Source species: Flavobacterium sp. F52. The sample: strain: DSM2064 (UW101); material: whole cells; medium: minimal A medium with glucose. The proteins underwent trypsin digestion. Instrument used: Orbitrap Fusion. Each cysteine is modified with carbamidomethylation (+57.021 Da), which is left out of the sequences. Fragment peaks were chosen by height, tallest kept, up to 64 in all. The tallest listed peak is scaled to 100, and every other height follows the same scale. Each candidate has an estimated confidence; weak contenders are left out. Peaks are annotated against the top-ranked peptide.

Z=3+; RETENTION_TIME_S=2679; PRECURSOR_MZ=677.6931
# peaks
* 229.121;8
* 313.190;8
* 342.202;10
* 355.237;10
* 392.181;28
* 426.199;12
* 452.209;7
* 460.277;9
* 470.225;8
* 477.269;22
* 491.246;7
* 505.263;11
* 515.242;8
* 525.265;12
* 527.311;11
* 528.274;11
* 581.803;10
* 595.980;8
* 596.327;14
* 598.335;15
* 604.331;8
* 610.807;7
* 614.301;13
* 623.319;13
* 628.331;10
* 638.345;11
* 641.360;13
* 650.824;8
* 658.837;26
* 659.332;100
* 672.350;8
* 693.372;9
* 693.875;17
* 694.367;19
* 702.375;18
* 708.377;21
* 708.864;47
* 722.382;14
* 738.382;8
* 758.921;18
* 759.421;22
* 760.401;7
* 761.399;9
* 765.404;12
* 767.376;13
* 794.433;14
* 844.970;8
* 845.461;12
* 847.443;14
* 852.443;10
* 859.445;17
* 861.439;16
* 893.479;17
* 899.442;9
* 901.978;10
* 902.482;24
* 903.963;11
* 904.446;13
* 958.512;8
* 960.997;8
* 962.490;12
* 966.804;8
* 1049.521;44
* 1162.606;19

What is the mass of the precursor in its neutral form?
Neutral mass = 3 × (m/z − 1.00728) = 2030.057 Da.

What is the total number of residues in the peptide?
It contains 18 residues.

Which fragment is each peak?
460.277 = y4 | 760.401 = y6 +YH | 861.439 = y7 +T | 962.490 = y8 +T | 1049.521 = y9 +S | 525.265 = y9^2 | 1162.606 = y10 +I | 581.803 = y10^2 | 638.345 = y11^2 +I | 702.375 = y12^2 +Q | 758.921 = y13^2 +L | 794.433 = y14^2 +A | 844.970 = y15^2 +T | 901.978 = y16^2 +N | 958.512 = y17^2 +L | 229.121 = b2 +DL | 515.242 = b5 +NTA | 628.331 = b6 +L | 693.372 = y12-H2O^2 | 693.875 = y12-NH3^2 | 893.479 = y16-NH3^2 | 426.199 = b4-H2O | 738.382 = b7-H2O | 852.443 = b8-NH3 | 759.421 = y13^2 isotope

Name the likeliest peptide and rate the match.
DLNTALQIISTTYHLEAK
Certainty: near certain
Runners-up: none found